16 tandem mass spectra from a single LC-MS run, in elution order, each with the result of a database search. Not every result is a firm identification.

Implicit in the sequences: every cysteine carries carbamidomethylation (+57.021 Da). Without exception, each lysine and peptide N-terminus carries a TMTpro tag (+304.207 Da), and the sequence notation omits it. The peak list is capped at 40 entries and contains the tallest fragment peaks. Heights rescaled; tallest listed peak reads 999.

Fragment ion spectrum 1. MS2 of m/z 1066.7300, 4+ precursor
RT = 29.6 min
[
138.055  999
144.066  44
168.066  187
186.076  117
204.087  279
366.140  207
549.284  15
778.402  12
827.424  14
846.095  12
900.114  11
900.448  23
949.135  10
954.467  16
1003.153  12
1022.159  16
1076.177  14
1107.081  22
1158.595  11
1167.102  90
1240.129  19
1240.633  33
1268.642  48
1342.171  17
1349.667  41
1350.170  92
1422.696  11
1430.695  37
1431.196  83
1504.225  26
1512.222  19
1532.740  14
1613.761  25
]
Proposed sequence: not identified

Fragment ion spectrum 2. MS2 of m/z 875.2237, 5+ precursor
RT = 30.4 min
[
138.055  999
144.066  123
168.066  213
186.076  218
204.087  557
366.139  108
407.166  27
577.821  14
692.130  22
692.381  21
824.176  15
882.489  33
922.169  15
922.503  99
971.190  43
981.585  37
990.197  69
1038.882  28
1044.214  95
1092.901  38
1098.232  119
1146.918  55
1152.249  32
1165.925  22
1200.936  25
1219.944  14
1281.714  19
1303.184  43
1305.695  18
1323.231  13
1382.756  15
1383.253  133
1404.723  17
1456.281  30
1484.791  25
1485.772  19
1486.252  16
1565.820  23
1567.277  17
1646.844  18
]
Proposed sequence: none found

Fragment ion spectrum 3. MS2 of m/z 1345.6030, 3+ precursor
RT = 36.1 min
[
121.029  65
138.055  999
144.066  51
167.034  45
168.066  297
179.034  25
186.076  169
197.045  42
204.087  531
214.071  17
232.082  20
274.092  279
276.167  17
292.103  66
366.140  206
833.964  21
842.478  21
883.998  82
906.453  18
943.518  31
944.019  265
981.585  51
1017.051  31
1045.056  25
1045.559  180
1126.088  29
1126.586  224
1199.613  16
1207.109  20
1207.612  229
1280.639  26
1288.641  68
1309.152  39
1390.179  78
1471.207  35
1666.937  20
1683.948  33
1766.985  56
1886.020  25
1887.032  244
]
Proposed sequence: KEDALN(+2350.83)ETR (confidence 0.90)
Chemical formula: C149[13C]14H270N22[15N]4O89
Mass error: +3.0 ppm
Matched intensity: 84%
Organism: Homo sapiens
Peak annotations:
[
121.029  65 "?"
138.055  999 "HexNAc fragment"
144.066  51 "HexNAc fragment"
167.034  45 "?"
168.066  297 "HexNAc-2H2O"
179.034  25 "?"
186.076  169 "HexNAc-H2O"
197.045  42 "?"
204.087  531 "HexNAc"
214.071  17 "?"
232.082  20 "?"
274.092  279 "NeuAc-H2O"
276.167  17 "y2"
292.103  66 "NeuAc"
366.140  206 "HexHexNAc"
833.964  21 "?"
842.478  21 "Y0(2+)"
883.998  82 "?"
906.453  18 "?"
943.518  31 "?"
944.019  265 "Y1(2+)"
981.585  51 "b3"
1017.051  31 "Y1+Fuc(2+)"
1045.056  25 "?"
1045.559  180 "Y2(2+)"
1126.088  29 "?"
1126.586  224 "Y3(2+)"
1199.613  16 "?"
1207.109  20 "?"
1207.612  229 "Y4(2+)"
1280.639  26 "?"
1288.641  68 "Y5(2+)"
1309.152  39 "?"
1390.179  78 "?"
1471.207  35 "?"
1666.937  20 "?"
1683.948  33 "Y0"
1766.985  56 "?"
1886.020  25 "?"
1887.032  244 "Y1"
]

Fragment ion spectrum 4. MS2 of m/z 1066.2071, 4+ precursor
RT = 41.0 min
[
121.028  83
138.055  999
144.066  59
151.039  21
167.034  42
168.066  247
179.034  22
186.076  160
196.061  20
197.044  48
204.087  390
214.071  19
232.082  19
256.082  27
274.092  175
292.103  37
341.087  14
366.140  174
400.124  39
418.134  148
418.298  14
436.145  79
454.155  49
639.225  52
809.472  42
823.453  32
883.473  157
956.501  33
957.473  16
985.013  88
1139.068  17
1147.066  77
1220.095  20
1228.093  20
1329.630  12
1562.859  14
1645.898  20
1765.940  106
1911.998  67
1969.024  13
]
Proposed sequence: LYLDHNNLTR with an N-glycan of about 2699 Da, composition not settled (confidence 0.90)
Peak annotations:
[
121.028  83 "?"
138.055  999 "HexNAc fragment"
144.066  59 "HexNAc fragment"
151.039  21 "?"
167.034  42 "?"
168.066  247 "HexNAc-2H2O"
179.034  22 "?"
186.076  160 "HexNAc-H2O"
196.061  20 "?"
197.044  48 "?"
204.087  390 "HexNAc"
214.071  19 "?"
232.082  19 "?"
256.082  27 "?"
274.092  175 "NeuAc-H2O"
292.103  37 "NeuAc"
341.087  14 "?"
366.140  174 "HexHexNAc"
400.124  39 "?"
418.134  148 "?"
418.298  14 "b1"
436.145  79 "?"
454.155  49 "?"
639.225  52 "?"
809.472  42 "b4"
823.453  32 "?"
883.473  157 "Y1(2+)"
956.501  33 "?"
957.473  16 "?"
985.013  88 "Y2(2+)"
1139.068  17 "?"
1147.066  77 "Y4(2+)"
1220.095  20 "?"
1228.093  20 "Y5(2+)"
1329.630  12 "?"
1562.859  14 "Y0"
1645.898  20 "?"
1765.940  106 "Y1"
1911.998  67 "?"
1969.024  13 "Y2"
]

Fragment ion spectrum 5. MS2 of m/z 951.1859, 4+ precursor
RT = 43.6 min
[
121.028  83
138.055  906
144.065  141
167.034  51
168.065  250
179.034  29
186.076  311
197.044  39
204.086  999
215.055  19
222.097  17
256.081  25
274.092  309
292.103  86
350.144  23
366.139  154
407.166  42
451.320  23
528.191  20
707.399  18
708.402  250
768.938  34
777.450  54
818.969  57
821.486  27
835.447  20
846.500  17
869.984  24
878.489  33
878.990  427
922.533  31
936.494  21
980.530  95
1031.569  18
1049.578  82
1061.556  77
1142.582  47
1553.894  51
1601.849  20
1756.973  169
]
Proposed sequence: GGNVTLPCK with an N-glycan of about 2247 Da, composition not settled, taking the precursor as the M+1 isotope peak (confidence 0.90)
Peak annotations:
[
121.028  83 "?"
138.055  906 "HexNAc fragment"
144.065  141 "HexNAc fragment"
167.034  51 "?"
168.065  250 "HexNAc-2H2O"
179.034  29 "?"
186.076  311 "HexNAc-H2O"
197.044  39 "?"
204.086  999 "HexNAc"
215.055  19 "?"
222.097  17 "?"
256.081  25 "?"
274.092  309 "NeuAc-H2O"
292.103  86 "NeuAc"
350.144  23 "?"
366.139  154 "HexHexNAc"
407.166  42 "?"
451.320  23 "y1"
528.191  20 "Hex2HexNAc"
707.399  18 "?"
708.402  250 "y3"
768.938  34 "?"
777.450  54 "Y0(2+)"
818.969  57 "?"
821.486  27 "y4"
835.447  20 "?"
846.500  17 "b6"
869.984  24 "?"
878.489  33 "?"
878.990  427 "Y1(2+)"
922.533  31 "y5"
936.494  21 "?"
980.530  95 "Y2(2+)"
1031.569  18 "?"
1049.578  82 "?"
1061.556  77 "Y3(2+)"
1142.582  47 "Y4(2+)"
1553.894  51 "Y0"
1601.849  20 "?"
1756.973  169 "Y1"
]

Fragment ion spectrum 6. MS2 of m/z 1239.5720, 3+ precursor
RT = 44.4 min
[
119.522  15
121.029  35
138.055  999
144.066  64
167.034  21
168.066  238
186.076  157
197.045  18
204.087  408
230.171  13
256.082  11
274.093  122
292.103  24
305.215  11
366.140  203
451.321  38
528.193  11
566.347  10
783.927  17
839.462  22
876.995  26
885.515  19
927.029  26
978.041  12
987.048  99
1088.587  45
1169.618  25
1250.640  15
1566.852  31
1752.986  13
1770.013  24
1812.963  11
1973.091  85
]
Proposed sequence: NVTAQICIDK with an N-glycan of about 1947 Da, composition not settled (confidence 0.90)
Peak annotations:
[
119.522  15 "?"
121.029  35 "?"
138.055  999 "HexNAc fragment"
144.066  64 "HexNAc fragment"
167.034  21 "?"
168.066  238 "HexNAc-2H2O"
186.076  157 "HexNAc-H2O"
197.045  18 "?"
204.087  408 "HexNAc"
230.171  13 "?"
256.082  11 "?"
274.093  122 "?"
292.103  24 "?"
305.215  11 "tag ion"
366.140  203 "HexHexNAc"
451.321  38 "y1"
528.193  11 "Hex2HexNAc"
566.347  10 "y2"
783.927  17 "?"
839.462  22 "y4"
876.995  26 "?"
885.515  19 "Y0(2+)"
927.029  26 "?"
978.041  12 "?"
987.048  99 "Y1(2+)"
1088.587  45 "Y2(2+)"
1169.618  25 "Y3(2+)"
1250.640  15 "Y4(2+)"
1566.852  31 "?"
1752.986  13 "?"
1770.013  24 "Y0"
1812.963  11 "?"
1973.091  85 "Y1"
]

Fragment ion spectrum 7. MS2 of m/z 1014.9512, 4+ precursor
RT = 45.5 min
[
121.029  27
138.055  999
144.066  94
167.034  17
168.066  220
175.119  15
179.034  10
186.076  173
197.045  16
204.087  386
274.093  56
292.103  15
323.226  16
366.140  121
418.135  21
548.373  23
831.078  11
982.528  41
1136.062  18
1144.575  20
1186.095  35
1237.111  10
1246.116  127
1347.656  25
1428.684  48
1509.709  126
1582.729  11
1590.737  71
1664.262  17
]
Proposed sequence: no reliable match

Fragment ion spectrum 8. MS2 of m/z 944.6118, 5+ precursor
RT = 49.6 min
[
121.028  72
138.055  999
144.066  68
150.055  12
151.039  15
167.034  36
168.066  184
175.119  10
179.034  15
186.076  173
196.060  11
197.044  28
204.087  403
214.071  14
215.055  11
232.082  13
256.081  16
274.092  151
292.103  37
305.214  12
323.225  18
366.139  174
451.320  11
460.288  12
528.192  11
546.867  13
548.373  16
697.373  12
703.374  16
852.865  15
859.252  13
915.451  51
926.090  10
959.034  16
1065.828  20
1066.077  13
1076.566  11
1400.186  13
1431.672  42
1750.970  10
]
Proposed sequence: unknown

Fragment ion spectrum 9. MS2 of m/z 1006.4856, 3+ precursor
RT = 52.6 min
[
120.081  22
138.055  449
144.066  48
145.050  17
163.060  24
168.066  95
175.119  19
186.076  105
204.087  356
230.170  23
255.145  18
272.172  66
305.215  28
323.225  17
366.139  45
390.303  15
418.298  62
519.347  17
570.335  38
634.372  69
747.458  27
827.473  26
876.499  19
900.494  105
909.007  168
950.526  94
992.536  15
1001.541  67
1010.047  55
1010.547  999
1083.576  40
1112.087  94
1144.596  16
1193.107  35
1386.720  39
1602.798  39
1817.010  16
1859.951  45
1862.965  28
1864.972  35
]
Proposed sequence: ITDIEN(+1200.43)GSLANIPR (confidence 0.90)
Chemical formula: C118[13C]7H210N22[15N]2O60
Mass error: +1.8 ppm
Matched intensity: 82%
Organism: Homo sapiens
Peak annotations:
[
120.081  22 "?"
138.055  449 "HexNAc fragment"
144.066  48 "HexNAc fragment"
145.050  17 "?"
163.060  24 "?"
168.066  95 "HexNAc-2H2O"
175.119  19 "y1"
186.076  105 "HexNAc-H2O"
204.087  356 "HexNAc"
230.170  23 "?"
255.145  18 "y2-NH3"
272.172  66 "y2"
305.215  28 "tag ion"
323.225  17 "?"
366.139  45 "HexHexNAc"
390.303  15 "a1"
418.298  62 "b1"
519.347  17 "b2"
570.335  38 "y5"
634.372  69 "b3"
747.458  27 "b4"
827.473  26 "y8"
876.499  19 "b5"
900.494  105 "?"
909.007  168 "Y0(2+)"
950.526  94 "?"
992.536  15 "?"
1001.541  67 "?"
1010.047  55 "?"
1010.547  999 "Y1(2+)"
1083.576  40 "Y1+Fuc(2+)"
1112.087  94 "Y2(2+)"
1144.596  16 "?"
1193.107  35 "Y3(2+)"
1386.720  39 "?"
1602.798  39 "?"
1817.010  16 "Y0"
1859.951  45 "?"
1862.965  28 "?"
1864.972  35 "?"
]

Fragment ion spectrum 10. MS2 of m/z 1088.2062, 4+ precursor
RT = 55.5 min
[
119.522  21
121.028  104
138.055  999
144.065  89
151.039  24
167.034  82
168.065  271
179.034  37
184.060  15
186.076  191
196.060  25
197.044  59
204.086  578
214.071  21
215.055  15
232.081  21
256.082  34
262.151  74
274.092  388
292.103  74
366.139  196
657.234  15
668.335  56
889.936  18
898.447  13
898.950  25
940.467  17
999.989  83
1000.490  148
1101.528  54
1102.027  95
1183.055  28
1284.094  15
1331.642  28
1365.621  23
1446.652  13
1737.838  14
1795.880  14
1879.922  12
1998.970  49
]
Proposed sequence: FENQTGFPPPDSR carrying about 2554 Da of N-glycan of unsettled composition (confidence 0.90)
Peak annotations:
[
119.522  21 "?"
121.028  104 "?"
138.055  999 "HexNAc fragment"
144.065  89 "HexNAc fragment"
151.039  24 "?"
167.034  82 "?"
168.065  271 "HexNAc-2H2O"
179.034  37 "?"
184.060  15 "?"
186.076  191 "HexNAc-H2O"
196.060  25 "?"
197.044  59 "?"
204.086  578 "HexNAc"
214.071  21 "?"
215.055  15 "?"
232.081  21 "?"
256.082  34 "?"
262.151  74 "y2"
274.092  388 "NeuAc-H2O"
292.103  74 "NeuAc"
366.139  196 "HexHexNAc"
657.234  15 "HexHexNAcNeuAc"
668.335  56 "y6"
889.936  18 "?"
898.447  13 "Y0(2+)"
898.950  25 "Y0(2+) iso1"
940.467  17 "?"
999.989  83 "Y1(2+)"
1000.490  148 "Y1(2+) iso1"
1101.528  54 "y10"
1102.027  95 "?"
1183.055  28 "?"
1284.094  15 "?"
1331.642  28 "?"
1365.621  23 "?"
1446.652  13 "?"
1737.838  14 "?"
1795.880  14 "Y0"
1879.922  12 "?"
1998.970  49 "Y1"
]

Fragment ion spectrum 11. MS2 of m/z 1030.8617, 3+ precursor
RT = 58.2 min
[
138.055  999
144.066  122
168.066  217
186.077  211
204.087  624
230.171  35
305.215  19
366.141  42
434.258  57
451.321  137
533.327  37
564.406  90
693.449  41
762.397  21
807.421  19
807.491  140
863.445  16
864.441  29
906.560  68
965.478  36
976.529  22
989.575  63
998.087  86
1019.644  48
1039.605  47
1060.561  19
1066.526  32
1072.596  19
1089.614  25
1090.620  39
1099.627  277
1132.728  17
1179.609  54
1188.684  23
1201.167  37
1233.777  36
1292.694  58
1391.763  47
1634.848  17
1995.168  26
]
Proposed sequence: EVNDTLLVNELK carrying about 1095 Da of N-glycan of unsettled composition (confidence 0.90)
Peak annotations:
[
138.055  999 "HexNAc fragment"
144.066  122 "HexNAc fragment"
168.066  217 "HexNAc-2H2O"
186.077  211 "HexNAc-H2O"
204.087  624 "HexNAc"
230.171  35 "?"
305.215  19 "tag ion"
366.141  42 "HexHexNAc"
434.258  57 "b1"
451.321  137 "y1"
533.327  37 "b2"
564.406  90 "y2"
693.449  41 "y3"
762.397  21 "b4"
807.421  19 "?"
807.491  140 "y4"
863.445  16 "b5"
864.441  29 "?"
906.560  68 "y5"
965.478  36 "?"
976.529  22 "b6"
989.575  63 "?"
998.087  86 "Y0(2+)"
1019.644  48 "y6"
1039.605  47 "?"
1060.561  19 "?"
1066.526  32 "?"
1072.596  19 "b7-NH3"
1089.614  25 "b7"
1090.620  39 "?"
1099.627  277 "Y1(2+)"
1132.728  17 "y7"
1179.609  54 "?"
1188.684  23 "b8"
1201.167  37 "Y2(2+)"
1233.777  36 "y8"
1292.694  58 "?"
1391.763  47 "?"
1634.848  17 "?"
1995.168  26 "Y0"
]

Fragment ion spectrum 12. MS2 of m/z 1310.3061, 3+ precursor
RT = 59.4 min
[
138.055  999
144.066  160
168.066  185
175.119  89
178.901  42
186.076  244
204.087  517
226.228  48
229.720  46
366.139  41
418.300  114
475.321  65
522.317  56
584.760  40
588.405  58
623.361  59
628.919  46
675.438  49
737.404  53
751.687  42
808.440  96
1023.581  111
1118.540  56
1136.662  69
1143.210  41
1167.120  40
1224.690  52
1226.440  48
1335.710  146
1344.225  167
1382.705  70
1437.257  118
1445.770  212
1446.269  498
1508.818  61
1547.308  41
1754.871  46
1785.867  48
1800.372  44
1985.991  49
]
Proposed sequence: LGLSFNSISAVDNGSLANTPHLR, glycosylated (about 1241 Da of glycan, composition uncertain) (confidence 0.90)
Peak annotations:
[
138.055  999 "HexNAc fragment"
144.066  160 "HexNAc fragment"
168.066  185 "HexNAc-2H2O"
175.119  89 "y1"
178.901  42 "?"
186.076  244 "HexNAc-H2O"
204.087  517 "HexNAc"
226.228  48 "?"
229.720  46 "?"
366.139  41 "HexHexNAc"
418.300  114 "b1"
475.321  65 "b2"
522.317  56 "y4"
584.760  40 "?"
588.405  58 "b3"
623.361  59 "y5"
628.919  46 "?"
675.438  49 "b4"
737.404  53 "y6"
751.687  42 "?"
808.440  96 "y7"
1023.581  111 "b7"
1118.540  56 "?"
1136.662  69 "b8"
1143.210  41 "?"
1167.120  40 "?"
1224.690  52 "?"
1226.440  48 "?"
1335.710  146 "?"
1344.225  167 "Y0(2+)"
1382.705  70 "?"
1437.257  118 "?"
1445.770  212 "Y1(2+)"
1446.269  498 "Y1(2+) iso1"
1508.818  61 "b12"
1547.308  41 "Y2(2+)"
1754.871  46 "?"
1785.867  48 "?"
1800.372  44 "?"
1985.991  49 "?"
]

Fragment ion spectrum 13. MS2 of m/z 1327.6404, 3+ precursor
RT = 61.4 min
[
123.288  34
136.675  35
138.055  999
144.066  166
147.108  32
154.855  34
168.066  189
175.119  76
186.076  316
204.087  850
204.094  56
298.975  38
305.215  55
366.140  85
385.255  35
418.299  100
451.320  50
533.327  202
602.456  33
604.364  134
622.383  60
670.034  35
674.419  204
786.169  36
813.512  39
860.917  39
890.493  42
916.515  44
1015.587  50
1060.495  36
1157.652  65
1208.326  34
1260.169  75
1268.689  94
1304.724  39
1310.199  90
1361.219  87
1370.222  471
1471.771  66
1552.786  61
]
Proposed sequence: LDAPTNLQFVNETDSTVLVR carrying about 1445 Da of N-glycan of unsettled composition (confidence 0.90)
Peak annotations:
[
123.288  34 "?"
136.675  35 "?"
138.055  999 "HexNAc fragment"
144.066  166 "HexNAc fragment"
147.108  32 "?"
154.855  34 "?"
168.066  189 "HexNAc-2H2O"
175.119  76 "y1"
186.076  316 "HexNAc-H2O"
204.087  850 "HexNAc"
204.094  56 "?"
298.975  38 "?"
305.215  55 "tag ion"
366.140  85 "HexHexNAc"
385.255  35 "?"
418.299  100 "b1"
451.320  50 "?"
533.327  202 "b2"
602.456  33 "?"
604.364  134 "b3"
622.383  60 "?"
670.034  35 "?"
674.419  204 "y6"
786.169  36 "?"
813.512  39 "?"
860.917  39 "?"
890.493  42 "y8"
916.515  44 "b6"
1015.587  50 "?"
1060.495  36 "?"
1157.652  65 "b8"
1208.326  34 "?"
1260.169  75 "?"
1268.689  94 "Y0(2+)"
1304.724  39 "b9"
1310.199  90 "?"
1361.219  87 "?"
1370.222  471 "Y1(2+)"
1471.771  66 "Y2(2+)"
1552.786  61 "Y3(2+)"
]

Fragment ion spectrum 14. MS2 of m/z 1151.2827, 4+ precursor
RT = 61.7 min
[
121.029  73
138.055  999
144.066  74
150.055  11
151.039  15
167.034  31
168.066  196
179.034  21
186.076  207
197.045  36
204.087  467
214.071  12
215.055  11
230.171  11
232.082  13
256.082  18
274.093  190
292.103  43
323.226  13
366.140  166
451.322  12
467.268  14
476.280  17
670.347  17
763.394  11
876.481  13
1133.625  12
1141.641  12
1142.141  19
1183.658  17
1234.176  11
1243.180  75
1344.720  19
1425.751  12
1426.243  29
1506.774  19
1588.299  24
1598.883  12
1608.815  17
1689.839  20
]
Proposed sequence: no reliable match

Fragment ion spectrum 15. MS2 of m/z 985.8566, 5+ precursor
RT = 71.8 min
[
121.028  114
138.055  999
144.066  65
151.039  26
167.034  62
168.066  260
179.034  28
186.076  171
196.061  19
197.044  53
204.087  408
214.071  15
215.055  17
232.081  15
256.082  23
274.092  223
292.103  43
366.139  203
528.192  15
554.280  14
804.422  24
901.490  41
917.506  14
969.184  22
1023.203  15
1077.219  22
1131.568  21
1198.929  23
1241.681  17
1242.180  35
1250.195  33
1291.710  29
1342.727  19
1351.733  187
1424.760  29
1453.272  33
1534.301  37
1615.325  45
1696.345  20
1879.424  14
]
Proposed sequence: unidentified

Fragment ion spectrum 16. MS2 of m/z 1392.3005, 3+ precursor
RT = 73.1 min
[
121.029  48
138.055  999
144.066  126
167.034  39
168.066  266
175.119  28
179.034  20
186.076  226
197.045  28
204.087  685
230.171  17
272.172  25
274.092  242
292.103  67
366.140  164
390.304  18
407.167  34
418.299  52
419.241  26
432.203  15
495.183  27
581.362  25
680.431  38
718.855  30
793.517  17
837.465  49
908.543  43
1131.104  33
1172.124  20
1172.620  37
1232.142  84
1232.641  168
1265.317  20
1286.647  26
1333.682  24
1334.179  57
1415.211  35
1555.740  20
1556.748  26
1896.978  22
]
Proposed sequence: IYVLDGTQN(+1913.68)DTAFVFPR selected as M+1 (confidence 0.90)
Chemical formula: C171[13C]7H278N28[15N]2O83
Matched intensity: 87%
Organism: Homo sapiens
Peak annotations:
[
121.029  48 "?"
138.055  999 "HexNAc fragment"
144.066  126 "HexNAc fragment"
167.034  39 "?"
168.066  266 "HexNAc-2H2O"
175.119  28 "y1"
179.034  20 "?"
186.076  226 "HexNAc-H2O"
197.045  28 "?"
204.087  685 "HexNAc"
230.171  17 "?"
272.172  25 "y2"
274.092  242 "NeuAc-H2O"
292.103  67 "NeuAc"
366.140  164 "HexHexNAc"
390.304  18 "a1"
407.167  34 "?"
418.299  52 "b1"
419.241  26 "y3"
432.203  15 "?"
495.183  27 "?"
581.362  25 "b2"
680.431  38 "b3"
718.855  30 "?"
793.517  17 "b4"
837.465  49 "y7"
908.543  43 "b5"
1131.104  33 "?"
1172.124  20 "?"
1172.620  37 "?"
1232.142  84 "Y1(2+)"
1232.641  168 "Y1(2+) iso1"
1265.317  20 "?"
1286.647  26 "?"
1333.682  24 "Y2(2+)"
1334.179  57 "Y2(2+) iso1"
1415.211  35 "?"
1555.740  20 "?"
1556.748  26 "?"
1896.978  22 "?"
]

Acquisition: Organism(s): Homo sapiens. Guanidine HCl extracts of valve leaflets; reduction, alkylation, trypsin/LysC digestion, C18 cleanup, TMTpro 16plex labelling, HILIC-Z glycopeptide enrichment into 16 fractions; nanoLC C18 on Orbitrap Ascend with HCD-alt-EThcD. Conditions of this sample: material: aortic valve leaflet; extract: guanidine HCl extract, glycopeptide enriched (HILIC-Z); multiplexed groups: control valve, noncalcified and calcified regions of diseased valve, pooled reference. Enzyme used for proteolysis: trypsin. Mass spectrometer Orbitrap Ascend, fragmentation HCD.